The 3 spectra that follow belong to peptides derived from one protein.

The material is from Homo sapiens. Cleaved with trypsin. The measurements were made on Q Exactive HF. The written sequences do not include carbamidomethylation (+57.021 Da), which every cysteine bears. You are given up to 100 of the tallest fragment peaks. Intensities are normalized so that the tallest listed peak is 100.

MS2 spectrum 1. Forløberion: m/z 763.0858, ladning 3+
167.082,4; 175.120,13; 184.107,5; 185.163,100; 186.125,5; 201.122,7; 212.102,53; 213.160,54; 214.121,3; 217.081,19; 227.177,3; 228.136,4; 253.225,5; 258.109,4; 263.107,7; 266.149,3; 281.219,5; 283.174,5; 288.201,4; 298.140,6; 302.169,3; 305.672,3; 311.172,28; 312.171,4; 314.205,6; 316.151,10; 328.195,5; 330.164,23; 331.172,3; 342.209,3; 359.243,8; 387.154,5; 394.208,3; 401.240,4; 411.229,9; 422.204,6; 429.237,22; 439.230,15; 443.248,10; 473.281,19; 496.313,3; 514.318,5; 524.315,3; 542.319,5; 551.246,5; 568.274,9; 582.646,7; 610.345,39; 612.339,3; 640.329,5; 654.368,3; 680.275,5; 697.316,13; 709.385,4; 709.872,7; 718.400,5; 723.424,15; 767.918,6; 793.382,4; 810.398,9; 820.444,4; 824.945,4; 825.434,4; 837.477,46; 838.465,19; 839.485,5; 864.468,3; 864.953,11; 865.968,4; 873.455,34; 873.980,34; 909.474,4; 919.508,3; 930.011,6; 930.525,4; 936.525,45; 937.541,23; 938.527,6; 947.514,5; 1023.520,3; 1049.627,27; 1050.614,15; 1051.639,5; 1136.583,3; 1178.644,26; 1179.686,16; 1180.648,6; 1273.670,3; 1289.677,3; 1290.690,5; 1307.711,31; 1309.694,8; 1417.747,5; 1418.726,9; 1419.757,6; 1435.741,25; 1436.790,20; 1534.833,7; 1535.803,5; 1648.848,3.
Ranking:
- LVTDLPNVQEEIVNIHNALR (0.99)
Peaks accounted for: 175.120 y1, 288.201 y2, 359.243 y3, 473.281 y4, 610.345 y5, 305.672 y5²⁺, 723.424 y6, 837.477 y7, 936.525 y8, 1049.627 y9, 1178.644 y10, 1307.711 y11, 654.368 y11²⁺, 1435.741 y12, 718.400 y12²⁺, 1534.833 y13, 767.918 y13²⁺, 1648.848 y14, 824.945 y14²⁺, 873.455 y15²⁺, 930.011 y16²⁺, 213.160 b2, 314.205 b3, 429.237 b4, 542.319 b5, 342.209 y3-NH3, 820.444 y7-NH3, 919.508 y8-NH3, 1289.677 y11-H2O, 1290.690 y11-NH3, 1417.747 y12-H2O, 1418.726 y12-NH3, 709.385 y12-H2O²⁺, 709.872 y12-NH3²⁺, 864.468 y15-H2O²⁺, 864.953 y15-NH3²⁺, 411.229 b4-H2O, 524.315 b5-H2O, 185.163 a2, 401.240 a4, 184.107 internal PN-CO, 186.125 internal NV-CO, 201.122 internal VT, 212.102 internal PN, 214.121 internal NV, 217.081 internal TD, 228.136 internal VQ, 258.109 internal QE, 298.140 internal VTD-H2O, 311.172 internal PNV, 316.151 internal VTD, 330.164 internal TDL, 387.154 internal QEE, 439.230 internal PNVQ, 568.274 internal PNVQE, 697.316 internal PNVQEE

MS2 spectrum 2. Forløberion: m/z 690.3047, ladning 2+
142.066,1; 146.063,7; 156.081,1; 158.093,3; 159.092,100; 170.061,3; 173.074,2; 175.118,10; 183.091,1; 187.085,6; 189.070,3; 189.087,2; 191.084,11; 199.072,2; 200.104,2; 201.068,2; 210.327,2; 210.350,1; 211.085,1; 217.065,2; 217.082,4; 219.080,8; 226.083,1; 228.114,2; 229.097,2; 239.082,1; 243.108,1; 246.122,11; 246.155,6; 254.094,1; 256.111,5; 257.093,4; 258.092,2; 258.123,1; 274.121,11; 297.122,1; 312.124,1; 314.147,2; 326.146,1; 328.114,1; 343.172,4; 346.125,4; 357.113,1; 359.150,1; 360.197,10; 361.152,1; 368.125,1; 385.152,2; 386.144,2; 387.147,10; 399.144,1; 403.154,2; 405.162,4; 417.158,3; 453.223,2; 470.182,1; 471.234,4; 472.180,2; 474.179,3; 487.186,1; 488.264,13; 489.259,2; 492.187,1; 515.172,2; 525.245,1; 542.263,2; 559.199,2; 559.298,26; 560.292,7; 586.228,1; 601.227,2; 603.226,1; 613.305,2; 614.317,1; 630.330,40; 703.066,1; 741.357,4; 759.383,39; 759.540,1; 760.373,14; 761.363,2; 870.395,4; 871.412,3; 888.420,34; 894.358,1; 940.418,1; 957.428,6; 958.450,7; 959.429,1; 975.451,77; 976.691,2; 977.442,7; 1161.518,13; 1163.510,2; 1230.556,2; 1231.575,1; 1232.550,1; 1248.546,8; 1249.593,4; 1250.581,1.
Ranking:
- MSWSEEAAQNAR (0.99)
Peaks accounted for: 175.118 y1, 246.155 y2, 360.197 y3, 488.264 y4, 559.298 y5, 630.330 y6, 759.383 y7, 888.420 y8, 975.451 y9, 1161.518 y10, 1248.546 y11, 219.080 b2, 405.162 b3, 492.187 b4, 158.093 y1-NH3, 343.172 y3-NH3, 471.234 y4-NH3, 542.263 y5-NH3, 613.305 y6-NH3, 741.357 y7-H2O, 870.395 y8-H2O, 957.428 y9-H2O, 1230.556 y11-H2O, 201.068 b2-H2O, 387.147 b3-H2O, 474.179 b4-H2O, 603.226 b5-H2O, 191.084 a2, 189.087 internal SE-CO, 199.072 internal SE-H2O, 200.104 internal AQ, 217.082 internal SE, 243.108 internal QN, 246.122 internal SW-CO, 274.121 internal SW, 314.147 internal AQN, 328.114 internal SEE-H2O, 346.125 internal SEE, 361.152 internal SWS, 417.158 internal SEEA, 159.092 immonium W

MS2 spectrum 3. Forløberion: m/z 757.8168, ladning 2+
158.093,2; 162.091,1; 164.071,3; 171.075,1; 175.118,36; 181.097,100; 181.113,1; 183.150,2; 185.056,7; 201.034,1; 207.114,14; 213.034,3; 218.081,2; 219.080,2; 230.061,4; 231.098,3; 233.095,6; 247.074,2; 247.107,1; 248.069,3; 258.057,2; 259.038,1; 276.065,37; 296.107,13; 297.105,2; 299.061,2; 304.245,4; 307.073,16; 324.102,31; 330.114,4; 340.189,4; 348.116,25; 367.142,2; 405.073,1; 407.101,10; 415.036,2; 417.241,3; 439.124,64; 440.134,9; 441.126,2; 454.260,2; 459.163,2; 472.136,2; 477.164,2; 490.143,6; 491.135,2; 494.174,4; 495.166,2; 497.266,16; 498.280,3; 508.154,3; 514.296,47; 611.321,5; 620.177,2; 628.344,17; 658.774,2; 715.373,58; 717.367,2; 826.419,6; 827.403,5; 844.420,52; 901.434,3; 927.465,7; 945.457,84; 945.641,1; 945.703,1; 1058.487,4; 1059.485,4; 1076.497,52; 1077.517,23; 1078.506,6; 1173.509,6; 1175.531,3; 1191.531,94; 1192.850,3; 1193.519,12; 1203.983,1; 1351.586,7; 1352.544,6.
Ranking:
- YCDMTESNPLER (0.99)
Peaks accounted for: 175.118 y1, 417.241 y3, 514.296 y4, 628.344 y5, 715.373 y6, 844.420 y7, 945.457 y8, 1076.497 y9, 1191.531 y10, 1351.586 y11, 324.102 b2, 439.124 b3, 158.093 y1-NH3, 497.266 y4-NH3, 611.321 y5-NH3, 826.419 y7-H2O, 827.403 y7-NH3, 927.465 y8-H2O, 1058.487 y9-H2O, 1059.485 y9-NH3, 1173.509 y10-H2O, 296.107 a2, 219.080 internal DM-CO, 231.098 internal TE, 233.095 internal MT, 247.074 internal DM, 248.069 internal CD-CO, 276.065 internal CD, 340.189 internal PLE, 477.164 internal DMTE, 508.154 internal CDMT

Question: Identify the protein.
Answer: Cysteine-rich secretory protein 1 (CRISP1, P54107).

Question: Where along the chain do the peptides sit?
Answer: LVTDLPNVQEEIVNIHNALR (33-52), MSWSEEAAQNAR (65-76), YCDMTESNPLER (81-92).

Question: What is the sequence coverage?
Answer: 44/249 residues (18%).